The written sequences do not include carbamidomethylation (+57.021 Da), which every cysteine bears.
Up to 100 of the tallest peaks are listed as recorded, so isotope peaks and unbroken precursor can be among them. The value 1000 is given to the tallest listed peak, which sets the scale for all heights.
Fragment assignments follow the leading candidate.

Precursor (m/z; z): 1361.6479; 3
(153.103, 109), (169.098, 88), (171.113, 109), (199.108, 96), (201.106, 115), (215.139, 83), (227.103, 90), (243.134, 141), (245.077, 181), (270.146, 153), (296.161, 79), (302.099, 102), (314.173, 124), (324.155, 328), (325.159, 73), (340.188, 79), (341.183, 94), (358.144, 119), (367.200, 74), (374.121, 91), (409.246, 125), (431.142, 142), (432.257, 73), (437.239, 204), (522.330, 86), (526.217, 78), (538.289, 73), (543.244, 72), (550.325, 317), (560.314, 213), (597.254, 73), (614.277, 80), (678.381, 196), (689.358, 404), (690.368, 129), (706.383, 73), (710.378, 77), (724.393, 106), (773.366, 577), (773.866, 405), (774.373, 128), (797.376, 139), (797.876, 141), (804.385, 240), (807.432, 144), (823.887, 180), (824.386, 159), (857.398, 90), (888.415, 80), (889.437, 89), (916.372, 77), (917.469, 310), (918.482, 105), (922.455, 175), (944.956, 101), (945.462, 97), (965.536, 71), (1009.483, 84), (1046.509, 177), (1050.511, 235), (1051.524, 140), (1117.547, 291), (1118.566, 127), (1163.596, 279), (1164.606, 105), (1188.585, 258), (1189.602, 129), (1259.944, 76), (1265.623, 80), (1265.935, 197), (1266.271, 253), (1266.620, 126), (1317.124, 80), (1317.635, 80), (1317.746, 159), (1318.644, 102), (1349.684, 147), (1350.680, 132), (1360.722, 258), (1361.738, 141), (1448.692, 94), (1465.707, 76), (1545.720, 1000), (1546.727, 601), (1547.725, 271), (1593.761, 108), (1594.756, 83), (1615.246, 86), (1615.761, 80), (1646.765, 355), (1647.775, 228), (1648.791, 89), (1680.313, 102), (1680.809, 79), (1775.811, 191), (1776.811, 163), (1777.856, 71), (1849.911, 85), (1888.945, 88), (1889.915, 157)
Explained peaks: y(3) = 432.257, y(4) = 560.314, y(5) = 689.358, y(6) = 804.385, y(7) = 917.469, y(8) = 1046.509, y(9) = 1117.547, y(10) = 1188.585, y(13) = 1545.720, y(13) 2+ = 773.366, y(14) = 1646.765, y(14) 2+ = 823.887, y(15) = 1775.811, y(15) 2+ = 888.415, y(16) 2+ = 944.956, y(17) 2+ = 1009.483, b(7) = 724.393, b(9) = 965.536, b(2)-H2O = 169.098, b(3)-H2O = 270.146, b(4)-H2O = 367.200, b(7)-H2O = 706.383, internal-LG = 171.113, internal-TP = 199.108, internal-EL-CO = 215.139, internal-PE = 227.103, internal-EL = 243.134, internal-ED = 245.077, internal-TPP = 296.161, internal-GED = 302.099, internal-ELA = 314.173, internal-PPE = 324.155, internal-PEL = 340.188, internal-PME = 358.144, internal-EDE = 374.121, internal-GEDE = 431.142, internal-PPEL = 437.239, internal-PPELL = 550.325, internal-PPELLQ = 678.381, internal-PELLQE = 710.378, internal-PPE isotope = 325.159, y(5) isotope = 690.368, y(13) 2+ isotope = 773.866, y(13) 2+ 2nd isotope = 774.373, y(14) 2+ isotope = 824.386, y(16) 2+ isotope = 945.462, y(13) isotope = 1546.727, y(13) 2nd isotope = 1547.725, y(14) isotope = 1647.775, y(14) 2nd isotope = 1648.791, y(15) isotope = 1776.811
ID: VSTPPELLQEDQLGEDELAELETPMEAAELDEQREK with an M+1 precursor
Est. probability: 90%
Mods: none
Calculated mass: 4080.9209 Da
Matched intensity: 63%
Bonds covered: 15 of 35
Protein: Neurobeachin-like protein 2 (NBEAL2, Q6ZNJ1)

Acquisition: Species: Homo sapiens. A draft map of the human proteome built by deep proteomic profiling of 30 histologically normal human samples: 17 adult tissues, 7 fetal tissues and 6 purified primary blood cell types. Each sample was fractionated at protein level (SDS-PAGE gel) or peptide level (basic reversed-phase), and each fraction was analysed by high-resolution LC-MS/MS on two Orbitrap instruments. Sample conditions: clinical group: histologically normal; time: adult; material: monocytes; extract: basic reversed-phase peptide fractionation; method: basic reversed-phase fractionation, LTQ Orbitrap Elite; fraction: 24. Digestion of the proteins employed trypsin. Fragmentation mode: HCD.